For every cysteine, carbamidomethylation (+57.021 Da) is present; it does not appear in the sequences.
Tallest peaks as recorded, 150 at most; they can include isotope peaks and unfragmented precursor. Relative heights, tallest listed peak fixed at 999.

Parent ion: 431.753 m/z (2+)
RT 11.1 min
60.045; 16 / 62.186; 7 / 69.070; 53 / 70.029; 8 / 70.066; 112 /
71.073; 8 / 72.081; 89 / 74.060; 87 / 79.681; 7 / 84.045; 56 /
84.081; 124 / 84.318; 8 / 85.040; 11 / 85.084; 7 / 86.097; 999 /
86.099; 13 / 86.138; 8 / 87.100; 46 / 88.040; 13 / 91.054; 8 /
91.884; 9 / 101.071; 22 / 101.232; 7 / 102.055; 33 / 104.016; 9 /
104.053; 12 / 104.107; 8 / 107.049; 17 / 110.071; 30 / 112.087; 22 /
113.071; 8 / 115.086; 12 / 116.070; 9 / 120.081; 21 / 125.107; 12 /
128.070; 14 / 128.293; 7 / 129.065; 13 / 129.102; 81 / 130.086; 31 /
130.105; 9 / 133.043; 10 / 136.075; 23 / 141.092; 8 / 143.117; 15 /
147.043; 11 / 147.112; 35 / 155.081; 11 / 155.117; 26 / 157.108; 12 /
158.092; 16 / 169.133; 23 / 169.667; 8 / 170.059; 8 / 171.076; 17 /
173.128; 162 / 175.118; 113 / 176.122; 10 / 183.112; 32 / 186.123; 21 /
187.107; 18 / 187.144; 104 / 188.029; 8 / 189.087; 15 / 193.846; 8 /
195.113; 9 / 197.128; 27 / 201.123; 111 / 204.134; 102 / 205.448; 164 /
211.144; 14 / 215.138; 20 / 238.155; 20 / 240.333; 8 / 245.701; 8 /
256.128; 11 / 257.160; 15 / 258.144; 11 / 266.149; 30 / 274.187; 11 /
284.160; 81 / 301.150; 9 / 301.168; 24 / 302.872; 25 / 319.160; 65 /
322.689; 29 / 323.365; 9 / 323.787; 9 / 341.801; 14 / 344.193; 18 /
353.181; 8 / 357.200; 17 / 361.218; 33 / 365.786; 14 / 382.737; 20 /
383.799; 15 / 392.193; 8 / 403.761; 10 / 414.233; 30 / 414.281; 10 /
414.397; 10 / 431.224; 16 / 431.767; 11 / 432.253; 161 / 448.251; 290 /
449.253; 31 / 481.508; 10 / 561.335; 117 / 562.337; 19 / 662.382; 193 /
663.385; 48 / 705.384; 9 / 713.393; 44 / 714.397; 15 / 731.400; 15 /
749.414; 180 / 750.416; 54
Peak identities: 175.118 is y1 +R; 274.187 is y2 +V; 361.218 is y3 +S; 448.251 is y4 +S; 561.335 is y5 +I; 662.382 is y6 +T; 749.414 is y7 +S; 201.123 is b2 +IS; 157.108 is y1-H2O; 158.092 is y1-NH3; 257.160 is y2-NH3; 344.193 is y3-NH3; 322.689 is y6-H2O^2; 731.400 is y7-H2O; 183.112 is b2-H2O; 284.160 is b3-H2O; 173.128 is a2; 171.076 is internal ST-H2O; 187.107 is internal SV; 187.144 is internal TI-CO; 189.087 is internal ST; 197.128 is internal TI-H2O; 215.138 is internal TI; 60.045 is imm S; 72.081 is imm V; 74.060 is imm T; 86.097 is imm L/I; 112.087 is imm R-NH3; 87.100 is imm L/I 13C; 176.122 is y1 13C; 449.253 is y4 13C; 562.337 is y5 13C; 663.385 is y6 13C; 750.416 is y7 13C
Peptide call: ISTISSVR (secure)
Molecular formula: C36H67N11O13 | Share of listed intensity explained: 61% | Backbone bonds with an ion: 7 of 7 | Protein: Desmoplakin (Dsp, E9Q557) | Protein positions: 2605-2612 | Organism: Mus musculus | Neutral mass: 861.491 Da | Stretches of unproven order: none

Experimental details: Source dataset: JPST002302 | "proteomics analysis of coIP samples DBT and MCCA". Biological source: Mus musculus. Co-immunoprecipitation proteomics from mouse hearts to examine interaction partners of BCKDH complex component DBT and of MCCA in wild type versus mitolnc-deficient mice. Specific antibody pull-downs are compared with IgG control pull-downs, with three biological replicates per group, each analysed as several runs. Digested with trypsin. Data were collected with HCD fragmentation on Q Exactive.